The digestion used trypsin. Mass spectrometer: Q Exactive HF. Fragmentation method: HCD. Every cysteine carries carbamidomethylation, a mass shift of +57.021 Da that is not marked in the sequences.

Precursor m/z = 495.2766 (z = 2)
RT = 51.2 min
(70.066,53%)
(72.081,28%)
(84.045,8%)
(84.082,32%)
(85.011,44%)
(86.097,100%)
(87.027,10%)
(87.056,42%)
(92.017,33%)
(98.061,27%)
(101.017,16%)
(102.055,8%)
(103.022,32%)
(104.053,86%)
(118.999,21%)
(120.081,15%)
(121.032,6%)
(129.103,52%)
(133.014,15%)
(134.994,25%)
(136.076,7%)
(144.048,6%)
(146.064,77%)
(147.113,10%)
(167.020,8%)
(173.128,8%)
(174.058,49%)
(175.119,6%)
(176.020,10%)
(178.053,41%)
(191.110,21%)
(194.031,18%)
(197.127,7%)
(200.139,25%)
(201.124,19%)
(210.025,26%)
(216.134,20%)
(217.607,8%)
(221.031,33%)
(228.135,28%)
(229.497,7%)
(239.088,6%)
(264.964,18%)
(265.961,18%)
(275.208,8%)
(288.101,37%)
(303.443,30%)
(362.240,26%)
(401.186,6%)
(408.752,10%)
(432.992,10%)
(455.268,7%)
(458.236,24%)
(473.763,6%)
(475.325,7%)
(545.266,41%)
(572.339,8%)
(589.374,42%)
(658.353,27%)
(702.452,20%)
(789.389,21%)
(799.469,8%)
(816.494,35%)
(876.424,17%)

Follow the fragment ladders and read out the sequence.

At charge 2+, a precursor m/z of 495.2766 gives a neutral mass of 988.539 Da.

Beginning at water plus a proton (19.018), read the y ions from the C-terminus:
y1 147.113: +128.095 = K
y2 275.208: +128.095 = K
y3 362.240: +87.032 = S
y4 475.325: +113.085 = L/I
y6 702.452: +227.127 = possibly A + R, or L/I + N, or Q + V
y7 816.494: +114.042 = N
Last y ion to MH+: 173.05 = M with the terminal +42.01

b ladder from the N-terminus, baseline proton = 1.007:
b1 174.058: +173.051 = M with the terminal +42.01
b2 288.101: +114.043 = N
b3 401.186: +113.085 = L/I

Given the precursor mass, the b ion at 401.186 and the y ion at 475.325 break bonds that are 114.04 apart: N

Spectrum assigned to [Acetyl]-MNLNISKK (calc. 988.538 Da). These steps cannot tell L from I.

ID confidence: 0.99
Matched peaks: y1 at 147.113; y2 at 275.208; y3 at 362.240; y4 at 475.325; y6 at 702.452; y7 at 816.494; y7^2 at 408.752; b1 at 174.058; b2 at 288.101; b3 at 401.186; y1-H2O at 129.103; y5-NH3 at 572.339; y7-NH3 at 799.469; a1 at 146.064; imm K-NH3 at 84.082; imm L/I at 86.097; imm N at 87.056; imm M at 104.053